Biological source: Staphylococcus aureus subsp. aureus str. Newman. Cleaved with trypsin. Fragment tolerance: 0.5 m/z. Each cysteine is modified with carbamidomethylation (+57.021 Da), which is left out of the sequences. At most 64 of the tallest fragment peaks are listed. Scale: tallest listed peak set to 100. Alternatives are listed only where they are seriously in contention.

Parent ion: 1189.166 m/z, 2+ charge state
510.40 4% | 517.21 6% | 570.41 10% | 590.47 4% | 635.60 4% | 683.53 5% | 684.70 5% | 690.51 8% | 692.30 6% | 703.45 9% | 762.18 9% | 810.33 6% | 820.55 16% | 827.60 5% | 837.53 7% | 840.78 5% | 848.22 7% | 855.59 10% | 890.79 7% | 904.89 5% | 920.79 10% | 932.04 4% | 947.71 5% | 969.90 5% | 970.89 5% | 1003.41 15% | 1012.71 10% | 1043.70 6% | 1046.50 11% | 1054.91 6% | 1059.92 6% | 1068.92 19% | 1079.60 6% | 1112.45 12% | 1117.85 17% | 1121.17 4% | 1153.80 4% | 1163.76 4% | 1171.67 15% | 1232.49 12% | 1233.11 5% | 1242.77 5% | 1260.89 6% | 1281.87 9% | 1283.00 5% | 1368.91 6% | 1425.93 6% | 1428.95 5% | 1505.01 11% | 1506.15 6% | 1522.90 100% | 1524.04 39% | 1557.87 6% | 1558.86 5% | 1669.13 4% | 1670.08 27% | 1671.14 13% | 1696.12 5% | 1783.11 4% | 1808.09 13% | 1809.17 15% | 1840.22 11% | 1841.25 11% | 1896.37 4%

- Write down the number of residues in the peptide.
  Residue count: 22.

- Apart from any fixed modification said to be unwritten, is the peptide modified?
  Yes, list a heavy SILAC label on K11 and a heavy SILAC label on K22.

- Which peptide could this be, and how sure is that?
  YGAFVGLFPGK[Label:13C(6)15N(2)]DALLHISQISK[Label:13C(6)15N(2)] (0.99)

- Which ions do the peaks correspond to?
  510.40 -> a(5); 570.41 -> y(5); 683.53 -> y(6); 690.51 -> b(7)-H2O; 762.18 -> y(14)++; 820.55 -> y(7); 827.60 -> a(8); 837.53 -> b(8)-H2O; 855.59 -> b(8); 920.79 -> y(17)++; 1043.70 -> y(19)++; 1046.50 -> y(9); 1068.92 -> b(20)++; 1112.45 -> b(21)++; 1117.85 -> y(10); 1242.77 -> b(12)-H2O; 1260.89 -> b(12); 1368.91 -> y(12); 1425.93 -> y(13); 1505.01 -> y(14)-H2O; 1506.15 -> y(14)-H2O 13C; 1522.90 -> y(14); 1524.04 -> y(14) 13C; 1557.87 -> b(15); 1558.86 -> b(15) 13C; 1670.08 -> y(15); 1671.14 -> y(15) 13C; 1783.11 -> y(16); 1808.09 -> b(17); 1809.17 -> b(17) 13C; 1840.22 -> y(17); 1841.25 -> y(17) 13C

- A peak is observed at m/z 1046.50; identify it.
  That peak, m/z 1046.50, is y(9): the last 9 residues (LLHISQISK), charge 1+.

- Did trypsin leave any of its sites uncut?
  Missed sites: 0.

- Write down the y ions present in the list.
  y5, y6, y7, y9, y10, y12, y13, y14, y15, y16, y17 and y19.